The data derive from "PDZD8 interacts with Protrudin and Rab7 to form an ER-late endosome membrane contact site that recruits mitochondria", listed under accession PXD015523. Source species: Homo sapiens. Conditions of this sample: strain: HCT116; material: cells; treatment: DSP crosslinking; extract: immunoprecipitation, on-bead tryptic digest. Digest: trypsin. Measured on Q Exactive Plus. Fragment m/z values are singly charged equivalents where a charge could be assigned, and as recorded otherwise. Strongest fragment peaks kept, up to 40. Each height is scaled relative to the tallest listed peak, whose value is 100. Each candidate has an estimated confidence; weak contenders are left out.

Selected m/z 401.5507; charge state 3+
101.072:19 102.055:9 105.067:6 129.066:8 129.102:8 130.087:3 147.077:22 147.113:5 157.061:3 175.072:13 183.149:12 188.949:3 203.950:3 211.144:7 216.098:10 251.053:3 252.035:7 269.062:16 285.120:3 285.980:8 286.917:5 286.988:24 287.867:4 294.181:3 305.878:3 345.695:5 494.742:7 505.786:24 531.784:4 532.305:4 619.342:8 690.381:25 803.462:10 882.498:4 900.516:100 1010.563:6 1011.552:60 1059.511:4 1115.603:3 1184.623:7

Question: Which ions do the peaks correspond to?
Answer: y8 at 900.52, y9-17 at 1011.55, y6 at 690.38, y9-18^2 at 505.79, a2 at 147.08, imm(Q) at 101.07, b2 at 175.07, PL-28 internal at 183.15, SQ internal at 216.10, y7 at 803.46, imm(E) at 102.06, y1-18 at 129.10, y5 at 619.34, PL internal at 211.14, y9-18 at 1010.56, y6^2 at 345.70, y1 at 147.11, y4 at 532.31, y8-18 at 882.50, b2-18 at 157.06, y1-17 at 130.09, b3-18 at 285.12, y10 at 1115.60

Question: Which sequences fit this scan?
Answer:
1) SSQPLASKQEK	0.99

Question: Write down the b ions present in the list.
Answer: b2.